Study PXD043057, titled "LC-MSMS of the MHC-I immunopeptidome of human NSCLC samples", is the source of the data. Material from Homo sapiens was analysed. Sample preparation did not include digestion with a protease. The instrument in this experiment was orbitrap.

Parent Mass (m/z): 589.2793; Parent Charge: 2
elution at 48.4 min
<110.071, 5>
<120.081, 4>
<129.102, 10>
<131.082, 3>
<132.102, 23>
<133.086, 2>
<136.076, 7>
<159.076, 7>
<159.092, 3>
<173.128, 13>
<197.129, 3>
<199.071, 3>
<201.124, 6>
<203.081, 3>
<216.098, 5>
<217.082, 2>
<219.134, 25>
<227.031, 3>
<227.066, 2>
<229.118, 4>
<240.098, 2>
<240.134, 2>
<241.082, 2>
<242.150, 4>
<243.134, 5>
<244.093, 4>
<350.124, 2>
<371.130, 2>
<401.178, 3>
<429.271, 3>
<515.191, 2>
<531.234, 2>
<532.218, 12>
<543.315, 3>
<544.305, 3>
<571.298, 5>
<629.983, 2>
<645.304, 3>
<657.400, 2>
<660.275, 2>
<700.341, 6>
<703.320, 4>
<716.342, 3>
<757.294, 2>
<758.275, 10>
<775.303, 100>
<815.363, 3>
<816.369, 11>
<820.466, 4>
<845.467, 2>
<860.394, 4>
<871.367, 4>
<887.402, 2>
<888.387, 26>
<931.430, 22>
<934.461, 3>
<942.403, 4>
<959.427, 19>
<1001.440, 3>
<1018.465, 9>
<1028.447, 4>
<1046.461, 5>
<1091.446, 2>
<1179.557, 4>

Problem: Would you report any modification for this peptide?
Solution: No, none to report.

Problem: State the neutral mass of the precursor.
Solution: The neutral mass is 1176.544 Da, from (m/z − 1.00728) × 2.

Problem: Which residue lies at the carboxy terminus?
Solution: Leucine or isoleucine (L/I).

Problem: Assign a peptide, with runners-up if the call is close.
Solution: NEMREDIASL - secure

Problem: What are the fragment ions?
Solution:
131.082 → int AS-CO
132.102 → y1
159.076 → int AS
201.124 → y2-H2O
216.098 → a2
219.134 → y2
227.066 → b2-NH3
229.118 → int DI
244.093 → b2
401.178 → int RED
531.234 → b4
532.218 → int MRED
660.275 → b5
757.294 → b6-H2O
758.275 → b6-NH3
775.303 → b6
860.394 → a7
871.367 → b7-NH3
888.387 → b7
931.430 → a8
934.461 → y8
942.403 → b8-NH3
959.427 → b8
1018.465 → a9
1028.447 → b9-H2O
1046.461 → b9

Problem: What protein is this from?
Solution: MORF4 family-associated protein 1-like 1 (MRFAP1L1, Q96HT8), residues 33 to 42; number of other genes with the same peptide: 1.

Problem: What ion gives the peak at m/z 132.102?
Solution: The m/z 132.102 peak is y1, meaning the last residue (L), charge 1+.